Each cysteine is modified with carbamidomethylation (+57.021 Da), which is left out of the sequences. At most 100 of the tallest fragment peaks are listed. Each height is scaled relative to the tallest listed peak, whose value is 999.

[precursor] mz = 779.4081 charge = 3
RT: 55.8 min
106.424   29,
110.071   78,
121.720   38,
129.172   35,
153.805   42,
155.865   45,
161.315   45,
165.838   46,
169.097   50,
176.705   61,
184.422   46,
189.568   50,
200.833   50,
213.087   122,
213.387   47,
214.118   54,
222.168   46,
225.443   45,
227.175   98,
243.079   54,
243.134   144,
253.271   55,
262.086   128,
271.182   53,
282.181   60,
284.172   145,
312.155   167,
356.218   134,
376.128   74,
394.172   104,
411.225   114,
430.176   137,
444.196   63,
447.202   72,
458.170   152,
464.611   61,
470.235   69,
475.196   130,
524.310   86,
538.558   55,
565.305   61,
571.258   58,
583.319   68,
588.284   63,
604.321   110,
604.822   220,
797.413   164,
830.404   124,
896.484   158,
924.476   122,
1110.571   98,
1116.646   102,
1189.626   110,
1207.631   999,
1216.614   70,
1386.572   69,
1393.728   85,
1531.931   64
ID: GGM[Oxidation]NVILEISVPDVVDVLADHK (prob. 99%)
Chemical formula: C102H170N26O34S
Intensity explained: 65%
Bonds covered: 13 of 21
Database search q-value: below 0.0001
Observed mass: 2335.202 Da
Residues whose order the peaks leave open: G1-M3, L7-E8, S10-V11, D13-V14, D16-V17, A19-D20, H21-K22
Ion assignments:
m/z 110.071: imm(H)
m/z 213.087: int(PD)
m/z 214.118: int(NV)
m/z 227.175: int(IL)
m/z 243.134: int(LE)
m/z 262.086: b3
m/z 284.172: y2
m/z 312.155: int(VPD)
m/z 356.218: int(ILE)
m/z 376.128: b4
m/z 411.225: int(VPDV)
m/z 447.202: a5
m/z 458.170: b5-NH3
m/z 470.235: y4
m/z 475.196: b5
m/z 565.305: y5-H2O
m/z 571.258: b6-NH3
m/z 583.319: y5
m/z 588.284: b6
m/z 604.321: y11++
m/z 797.413: y7
m/z 830.404: b8
m/z 896.484: y8
m/z 1110.571: y10
m/z 1189.626: y11-H2O
m/z 1207.631: y11
m/z 1393.728: y13

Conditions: The sample originates from Prevotella intermedia ATCC 25611 = DSM 20706. The sample: strain: ATCC 25611. The proteins had been digested by trypsin. The spectra were recorded on Orbitrap Fusion Lumos.